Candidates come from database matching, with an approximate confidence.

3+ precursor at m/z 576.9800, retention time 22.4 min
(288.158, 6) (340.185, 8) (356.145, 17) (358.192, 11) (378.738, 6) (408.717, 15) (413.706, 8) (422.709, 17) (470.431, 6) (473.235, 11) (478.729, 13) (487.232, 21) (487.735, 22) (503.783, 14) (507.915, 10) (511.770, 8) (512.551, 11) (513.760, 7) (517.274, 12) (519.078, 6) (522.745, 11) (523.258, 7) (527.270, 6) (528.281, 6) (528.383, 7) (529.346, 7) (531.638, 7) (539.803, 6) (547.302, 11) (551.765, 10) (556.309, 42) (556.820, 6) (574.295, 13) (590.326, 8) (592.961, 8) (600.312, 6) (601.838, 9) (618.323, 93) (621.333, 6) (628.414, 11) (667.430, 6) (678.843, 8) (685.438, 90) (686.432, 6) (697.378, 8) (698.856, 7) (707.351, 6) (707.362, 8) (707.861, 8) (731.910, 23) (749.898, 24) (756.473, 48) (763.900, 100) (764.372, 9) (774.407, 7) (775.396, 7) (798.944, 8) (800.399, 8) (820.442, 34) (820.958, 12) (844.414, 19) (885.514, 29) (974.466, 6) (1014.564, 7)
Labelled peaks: [(529.346, "y5"), (628.414, "y6"), (685.438, "y7"), (756.473, "y8"), (378.738, "y8^2+"), (885.514, "y9"), (1014.564, "y10"), (556.309, "y11^2+"), (517.274, "b5"), (618.323, "b6"), (358.192, "b7^2+"), (844.414, "b8"), (422.709, "b8^2+"), (487.232, "b9^2+"), (522.745, "b10^2+"), (678.843, "b13^2+"), (707.362, "b14^2+"), (763.900, "b15^2+"), (820.442, "b16^2+"), (547.302, "y11-H2O^2+"), (600.312, "b6-H2O"), (413.706, "b8-H2O^2+"), (590.326, "a6"), (356.145, "int(PEE)"), (487.735, "b9^2+ M+1"), (707.861, "b14^2+ M+1")]
Matches:
#1 ATRTSTPEEAGVRGLLA	0.99
Molecular formula: C72H125N23O26
Precursor mass error: +0.9 ppm
Explained intensity: 65%
Measured neutral mass: 1727.918 Da
Residues whose order the peaks leave open: A1-S5

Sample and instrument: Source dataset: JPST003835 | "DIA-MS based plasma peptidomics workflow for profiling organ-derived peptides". The sample material stems from Mus musculus. Experimental condition: material: kidney; extract: endogenous peptide extract. The peptides went into the measurement without being digested by a protease. Run on timsTOF HT.